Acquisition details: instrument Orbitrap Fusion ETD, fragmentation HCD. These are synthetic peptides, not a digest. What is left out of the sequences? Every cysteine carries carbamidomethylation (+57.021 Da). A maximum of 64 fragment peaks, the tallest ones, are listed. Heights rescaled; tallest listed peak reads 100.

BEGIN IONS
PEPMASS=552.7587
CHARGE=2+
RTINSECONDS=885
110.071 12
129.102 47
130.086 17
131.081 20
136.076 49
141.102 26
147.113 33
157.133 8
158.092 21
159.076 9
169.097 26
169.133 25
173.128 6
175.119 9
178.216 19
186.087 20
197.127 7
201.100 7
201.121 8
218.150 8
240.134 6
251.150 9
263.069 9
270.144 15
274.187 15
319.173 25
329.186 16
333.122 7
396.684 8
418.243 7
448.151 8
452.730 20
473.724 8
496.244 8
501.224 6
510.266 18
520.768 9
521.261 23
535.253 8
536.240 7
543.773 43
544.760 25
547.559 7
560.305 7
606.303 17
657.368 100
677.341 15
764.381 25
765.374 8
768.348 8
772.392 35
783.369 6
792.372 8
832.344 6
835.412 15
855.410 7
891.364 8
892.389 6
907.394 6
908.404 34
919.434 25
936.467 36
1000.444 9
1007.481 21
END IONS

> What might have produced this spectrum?
NAM(+15.99)DPAAVGSR
Assignment confidence: confident

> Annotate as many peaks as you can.
y1 +R 175.119; y3 +GS 319.173; y4 +V 418.243; y6 +AA 560.305; y7 +P 657.368; y7++ 329.186; y8 +D 772.392; y9 +M(+15.99) 919.434; b2 +NA 186.087; b3 +M(+15.99) 333.122; b4 +D 448.151; b8-H2O 768.348; a2 158.092; int. PAA 240.134